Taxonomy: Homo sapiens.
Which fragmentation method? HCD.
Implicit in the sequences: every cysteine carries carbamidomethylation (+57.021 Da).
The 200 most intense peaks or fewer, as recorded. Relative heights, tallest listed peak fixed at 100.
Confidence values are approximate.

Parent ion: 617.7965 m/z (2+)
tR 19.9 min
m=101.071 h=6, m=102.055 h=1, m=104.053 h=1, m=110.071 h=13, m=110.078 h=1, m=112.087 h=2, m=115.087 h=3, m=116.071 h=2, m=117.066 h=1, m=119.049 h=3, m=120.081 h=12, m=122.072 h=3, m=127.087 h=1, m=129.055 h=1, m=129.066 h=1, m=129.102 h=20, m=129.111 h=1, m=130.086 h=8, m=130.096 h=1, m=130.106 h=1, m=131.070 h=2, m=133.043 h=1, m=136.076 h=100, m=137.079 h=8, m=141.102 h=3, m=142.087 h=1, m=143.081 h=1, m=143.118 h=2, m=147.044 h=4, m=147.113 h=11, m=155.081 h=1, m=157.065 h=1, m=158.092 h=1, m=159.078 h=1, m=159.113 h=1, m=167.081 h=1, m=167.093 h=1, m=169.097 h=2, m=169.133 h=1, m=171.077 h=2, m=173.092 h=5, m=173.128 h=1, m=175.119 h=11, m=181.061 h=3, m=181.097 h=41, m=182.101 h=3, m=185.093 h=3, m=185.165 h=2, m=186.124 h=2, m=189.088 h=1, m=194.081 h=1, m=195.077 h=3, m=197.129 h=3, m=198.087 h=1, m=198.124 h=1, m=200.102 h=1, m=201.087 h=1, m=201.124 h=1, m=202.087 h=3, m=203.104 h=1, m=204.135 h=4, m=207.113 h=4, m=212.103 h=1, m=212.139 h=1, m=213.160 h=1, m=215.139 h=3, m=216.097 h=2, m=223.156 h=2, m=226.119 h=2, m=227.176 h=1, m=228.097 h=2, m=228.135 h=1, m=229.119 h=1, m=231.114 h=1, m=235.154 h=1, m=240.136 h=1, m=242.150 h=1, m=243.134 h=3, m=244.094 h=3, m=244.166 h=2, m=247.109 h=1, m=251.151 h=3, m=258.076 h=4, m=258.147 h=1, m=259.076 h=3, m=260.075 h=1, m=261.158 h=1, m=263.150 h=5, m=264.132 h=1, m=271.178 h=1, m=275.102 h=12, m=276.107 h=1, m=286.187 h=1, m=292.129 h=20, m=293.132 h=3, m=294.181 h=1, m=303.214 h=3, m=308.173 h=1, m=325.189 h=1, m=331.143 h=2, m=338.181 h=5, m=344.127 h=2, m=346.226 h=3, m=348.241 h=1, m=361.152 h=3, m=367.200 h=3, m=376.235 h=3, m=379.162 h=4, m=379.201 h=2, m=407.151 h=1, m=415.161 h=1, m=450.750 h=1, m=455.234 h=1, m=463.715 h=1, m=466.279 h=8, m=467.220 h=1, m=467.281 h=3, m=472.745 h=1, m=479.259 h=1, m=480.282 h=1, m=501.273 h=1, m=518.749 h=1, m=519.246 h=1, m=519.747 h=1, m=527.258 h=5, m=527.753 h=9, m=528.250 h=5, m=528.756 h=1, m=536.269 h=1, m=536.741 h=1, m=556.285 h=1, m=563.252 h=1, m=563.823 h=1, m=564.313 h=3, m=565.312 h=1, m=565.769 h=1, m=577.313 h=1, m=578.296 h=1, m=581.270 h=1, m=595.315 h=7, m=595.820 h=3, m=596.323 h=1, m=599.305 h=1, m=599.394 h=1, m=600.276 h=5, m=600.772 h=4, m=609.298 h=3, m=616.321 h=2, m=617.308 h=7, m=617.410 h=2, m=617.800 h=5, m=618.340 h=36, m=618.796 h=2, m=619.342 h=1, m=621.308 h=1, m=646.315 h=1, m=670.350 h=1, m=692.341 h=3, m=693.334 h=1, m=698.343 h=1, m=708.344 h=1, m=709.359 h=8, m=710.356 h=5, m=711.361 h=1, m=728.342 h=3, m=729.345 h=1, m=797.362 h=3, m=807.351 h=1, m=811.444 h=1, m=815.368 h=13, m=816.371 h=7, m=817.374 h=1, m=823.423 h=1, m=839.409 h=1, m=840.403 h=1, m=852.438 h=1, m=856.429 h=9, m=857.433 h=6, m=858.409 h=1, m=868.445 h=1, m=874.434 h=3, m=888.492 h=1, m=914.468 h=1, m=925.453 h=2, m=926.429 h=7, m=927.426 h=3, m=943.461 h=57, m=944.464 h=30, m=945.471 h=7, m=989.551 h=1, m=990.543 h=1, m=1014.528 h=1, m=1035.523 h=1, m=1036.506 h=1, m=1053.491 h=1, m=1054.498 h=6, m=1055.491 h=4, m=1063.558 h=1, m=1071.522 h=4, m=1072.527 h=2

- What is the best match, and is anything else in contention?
  YQSFNEYRK
ID confidence: confident

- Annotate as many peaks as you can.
  Imm-Q at 101.071 | Imm-E at 102.055 | Imm-R-NH3 at 112.087 | Imm-F at 120.081 | y1-H2O at 129.102 | y1-NH3 at 130.086 | Imm-Y at 136.076 | Imm-Y iso1 at 137.079 | y1 at 147.113 | QS-H2O internal at 198.087 | QS internal at 216.097 | NE internal at 244.094 | a2 at 264.132 | b2-NH3 at 275.102 | b2-NH3 iso1 at 276.107 | y2-NH3 at 286.187 | b2 at 292.129 | b2 iso1 at 293.132 | y2 at 303.214 | b3-H2O at 361.152 | b3 at 379.162 | y7-NH3²⁺ at 463.715 | y3 at 466.279 | y3 iso1 at 467.281 | y8-H2O²⁺ at 527.258 | y8-NH3²⁺ at 527.753 | y8-NH3²⁺ iso1 at 528.250 | y8-NH3²⁺ iso2 at 528.756 | y8²⁺ at 536.269 | NEYR internal at 563.252 | y4-H2O at 577.313 | y4-NH3 at 578.296 | y4 at 595.315 | y4 iso1 at 596.323 | parent²⁺ at 617.800 | y5-NH3 at 692.341 | y5 at 709.359 | y5 iso1 at 710.356 | y5 iso2 at 711.361 | y6-NH3 at 839.409 | y6 at 856.429 | y6 iso1 at 857.433 | y7-H2O at 925.453 | y7-NH3 at 926.429 | y7-NH3 iso1 at 927.426 | y7 at 943.461 | y7 iso1 at 944.464 | y7 iso2 at 945.471 | y8-NH3 at 1054.498 | y8 at 1071.522 | y8 iso1 at 1072.527

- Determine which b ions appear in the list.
  b2 and b3.

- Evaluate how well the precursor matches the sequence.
  The m/z calculates to 617.7962, so the error is +0.5 ppm.